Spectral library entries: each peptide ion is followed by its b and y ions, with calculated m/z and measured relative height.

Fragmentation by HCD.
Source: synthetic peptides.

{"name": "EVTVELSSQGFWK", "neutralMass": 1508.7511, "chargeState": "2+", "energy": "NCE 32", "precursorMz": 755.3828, "mz_values": [147.113, 229.118, 330.166, 333.192, 429.234, 480.261, 537.282, 541.269, 558.277, 665.341, 671.361, 752.373, 758.393, 839.405, 845.425, 952.489, 1081.531, 1180.600, 1281.647], "intensity_values": [140, 510, 500, 400, 90, 150, 340, 20, 100, 130, 20, 390, 150, 900, 180, 700, 1000, 280, 410], "annotation": ["y1", "b2", "b3", "y2", "b4", "y3", "y4", "y9²⁺", "b5", "y5", "b6", "y6", "b7", "y7", "b8", "y8", "y9", "y10", "y11"]}

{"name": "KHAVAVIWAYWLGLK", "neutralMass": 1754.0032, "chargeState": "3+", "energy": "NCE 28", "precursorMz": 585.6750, "mz_values": [147.113, 260.197, 303.690, 317.218, 360.232, 390.226, 430.302, 436.267, 453.271, 488.790, 507.304, 518.784, 570.322, 606.372, 616.382, 719.456, 779.445, 850.482, 905.536, 976.573, 1036.562, 1139.636, 1149.646], "intensity_values": [200, 100, 120, 240, 140, 50, 180, 60, 200, 90, 160, 110, 40, 760, 370, 830, 1000, 950, 120, 100, 650, 30, 30], "annotation": ["y1", "y2", "b6²⁺", "y3", "b7²⁺", "y6²⁺", "y4", "b4", "b8²⁺", "b9²⁺", "b5", "y8²⁺", "b10²⁺", "b6", "y5", "b7", "y6", "y7", "b8", "b9", "y8", "b10", "y9"]}

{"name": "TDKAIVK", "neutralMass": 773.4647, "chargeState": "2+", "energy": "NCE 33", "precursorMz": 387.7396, "mz_values": [147.113, 217.082, 246.181, 279.702, 337.216, 345.177, 359.265, 416.214, 430.302, 529.298, 558.397, 628.366, 673.424], "intensity_values": [1000, 118, 355, 53, 92, 145, 105, 382, 355, 276, 316, 26, 171], "annotation": ["y1", "b2", "y2", "y5²⁺", "y6²⁺", "b3", "y3", "b4", "y4", "b5", "y5", "b6", "y6"]}